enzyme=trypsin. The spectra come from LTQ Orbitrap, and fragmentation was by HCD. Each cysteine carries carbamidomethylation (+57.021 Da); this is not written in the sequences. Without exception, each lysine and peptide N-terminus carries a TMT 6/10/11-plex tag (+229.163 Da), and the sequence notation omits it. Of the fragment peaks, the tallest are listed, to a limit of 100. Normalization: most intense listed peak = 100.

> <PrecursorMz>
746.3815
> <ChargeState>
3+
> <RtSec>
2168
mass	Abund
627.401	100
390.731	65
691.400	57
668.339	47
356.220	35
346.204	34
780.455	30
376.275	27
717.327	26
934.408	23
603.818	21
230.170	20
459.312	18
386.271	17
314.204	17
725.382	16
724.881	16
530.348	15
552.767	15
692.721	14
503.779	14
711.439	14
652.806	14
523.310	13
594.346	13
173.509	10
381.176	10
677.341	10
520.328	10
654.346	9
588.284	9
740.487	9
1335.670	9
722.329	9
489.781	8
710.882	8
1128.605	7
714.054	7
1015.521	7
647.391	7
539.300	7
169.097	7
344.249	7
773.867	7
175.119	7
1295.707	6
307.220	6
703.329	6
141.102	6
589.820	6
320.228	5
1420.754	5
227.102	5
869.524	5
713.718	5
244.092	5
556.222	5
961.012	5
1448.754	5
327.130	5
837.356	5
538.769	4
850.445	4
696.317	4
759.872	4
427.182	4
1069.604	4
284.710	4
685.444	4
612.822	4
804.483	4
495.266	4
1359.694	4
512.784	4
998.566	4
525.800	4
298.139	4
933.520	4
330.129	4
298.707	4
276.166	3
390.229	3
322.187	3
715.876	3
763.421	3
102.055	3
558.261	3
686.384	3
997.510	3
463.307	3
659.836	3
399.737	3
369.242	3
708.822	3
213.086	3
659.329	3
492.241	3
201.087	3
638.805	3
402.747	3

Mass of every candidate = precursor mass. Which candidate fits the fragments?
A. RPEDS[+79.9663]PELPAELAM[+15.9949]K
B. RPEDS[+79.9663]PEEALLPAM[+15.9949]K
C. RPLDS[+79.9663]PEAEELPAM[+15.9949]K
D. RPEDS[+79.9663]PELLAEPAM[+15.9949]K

Selected: C, RPLDS[+79.9663]PEAEELPAM[+15.9949]K. Counting the matched b and y ions gives 4 for A, 10 for B, 18 for C and 7 for D.

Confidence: very high, 99%
Ion assignments:
* 102.055 = imm. E
* 141.102 = int. PA-CO
* 169.097 = int. PA
* 201.087 = int. EA
* 227.102 = int. PE
* 230.170 = cleaved tag
* 298.139 = int. PEA
* 298.707 = b3^2
* 314.204 = y4-CH4SO^2
* 330.129 = int. EAE
* 346.204 = y4^2
* 356.220 = b4^2
* 376.275 = y1
* 386.271 = b1
* 390.731 = b5-H3PO4^2
* 402.747 = y5^2
* 427.182 = int. PEAE
* 459.312 = y2-CH4SO
* 503.779 = b7-H3PO4^2
* 523.310 = y2
* 530.348 = y3-CH4SO
* 539.300 = b8-H3PO4^2
* 552.767 = b7^2
* 556.222 = int. PEAEE
* 588.284 = b8^2
* 594.346 = y3
* 603.818 = b9-H3PO4^2
* 627.401 = y4-CH4SO
* 652.806 = b9^2
* 668.339 = b10-H3PO4^2
* 691.400 = y4
* 711.439 = b4
* 713.718 = precursor-H3PO4^3
* 714.054 = precursor-H3PO4^3 M+1
* 717.327 = b10^2
* 724.881 = b11-H3PO4^2
* 725.382 = b11-H3PO4^2 M+1
* 740.487 = y5-CH4SO
* 773.867 = b11^2
* 780.455 = b5-H3PO4
* 804.483 = y5
* 869.524 = y6-CH4SO
* 933.520 = y6
* 998.566 = y7-CH4SO
* 1069.604 = y8-CH4SO
* 1295.707 = y10-CH4SO
* 1335.670 = b10-H3PO4
* 1359.694 = y10
* 1448.754 = b11-H3PO4